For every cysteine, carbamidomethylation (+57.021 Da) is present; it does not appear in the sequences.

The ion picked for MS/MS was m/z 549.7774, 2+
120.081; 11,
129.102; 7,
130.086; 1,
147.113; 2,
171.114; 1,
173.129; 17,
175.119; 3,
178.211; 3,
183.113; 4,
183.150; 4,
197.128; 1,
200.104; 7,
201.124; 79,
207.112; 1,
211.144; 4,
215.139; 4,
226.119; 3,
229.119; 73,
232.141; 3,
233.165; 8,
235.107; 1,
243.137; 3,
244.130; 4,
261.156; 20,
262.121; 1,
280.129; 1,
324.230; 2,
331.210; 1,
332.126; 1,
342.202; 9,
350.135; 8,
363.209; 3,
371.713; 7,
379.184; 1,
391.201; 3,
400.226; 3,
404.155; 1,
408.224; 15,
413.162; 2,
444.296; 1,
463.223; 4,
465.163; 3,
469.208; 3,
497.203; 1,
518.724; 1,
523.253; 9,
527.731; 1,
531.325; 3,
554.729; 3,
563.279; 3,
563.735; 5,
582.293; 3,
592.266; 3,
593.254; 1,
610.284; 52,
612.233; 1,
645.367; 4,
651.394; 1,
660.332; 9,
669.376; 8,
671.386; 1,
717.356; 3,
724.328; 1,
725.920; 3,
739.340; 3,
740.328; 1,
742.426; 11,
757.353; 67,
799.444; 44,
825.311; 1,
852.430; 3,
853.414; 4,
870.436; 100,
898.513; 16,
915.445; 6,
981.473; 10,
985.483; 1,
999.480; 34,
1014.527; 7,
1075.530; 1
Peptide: VELFSDFNK - confident
Mods: none
Theoretical neutral mass: 1097.5393 Da
Precursor mass error: +0.8 ppm
Bonds covered: 8 of 8
Measured neutral mass: 1097.540 Da
Peak identities:
- 120.081: imm F
- 129.102: y1-H2O
- 130.086: y1-NH3
- 147.113: y1
- 201.124: a2
- 207.112: int. FS-CO
- 215.139: int. EL-CO
- 229.119: b2
- 235.107: int. FS
- 243.137: int. EL
- 244.130: y2-NH3
- 261.156: y2
- 262.121: int. FN
- 332.126: int. FSD-H2O
- 342.202: b3
- 350.135: int. FSD
- 379.184: y6++
- 391.201: y3-NH3
- 408.224: y3
- 463.223: int. LFSD
- 497.203: int. FSDF
- 523.253: y4
- 593.254: y5-NH3
- 610.284: y5
- 739.340: y6-H2O
- 740.328: y6-NH3
- 757.353: y6
- 852.430: y7-H2O
- 853.414: y7-NH3
- 870.436: y7
- 981.473: y8-H2O
- 999.480: y8

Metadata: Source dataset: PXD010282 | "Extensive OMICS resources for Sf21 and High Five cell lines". The study covers Spodoptera frugiperda and Trichoplusia ni. Sample conditions: strain: High Five; material: cells; extract: tryptic peptides, high pH reversed-phase prefractionated; method: MaxQuant Andromeda peak list, HCD FTMS. Digest: trypsin. Note that fragments of known charge are reported as if singly charged.